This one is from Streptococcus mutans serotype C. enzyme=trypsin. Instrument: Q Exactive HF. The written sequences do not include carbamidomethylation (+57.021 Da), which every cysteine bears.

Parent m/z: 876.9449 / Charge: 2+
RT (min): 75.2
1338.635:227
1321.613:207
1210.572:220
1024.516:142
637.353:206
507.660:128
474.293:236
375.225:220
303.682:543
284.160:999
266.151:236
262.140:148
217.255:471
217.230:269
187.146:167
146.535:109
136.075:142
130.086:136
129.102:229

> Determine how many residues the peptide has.
A total of 15 residues.

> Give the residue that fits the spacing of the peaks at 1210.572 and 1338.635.
The spacing of 128.063 matches glutamine (Q), whose residue mass is 128.059.

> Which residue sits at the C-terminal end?
Lysine, written K.

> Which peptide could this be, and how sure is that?
LSTIQDANCIYVLDK
Assignment confidence: very strong

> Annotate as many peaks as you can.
{"y1-18": 129.102, "y1-17": 130.086, "Y immonium": 136.075, "y2": 262.140, "b3-18": 284.160, "y3": 375.225, "y4": 474.293, "y5": 637.353, "y8": 1024.516, "y10": 1210.572, "y11-17": 1321.613, "y11": 1338.635}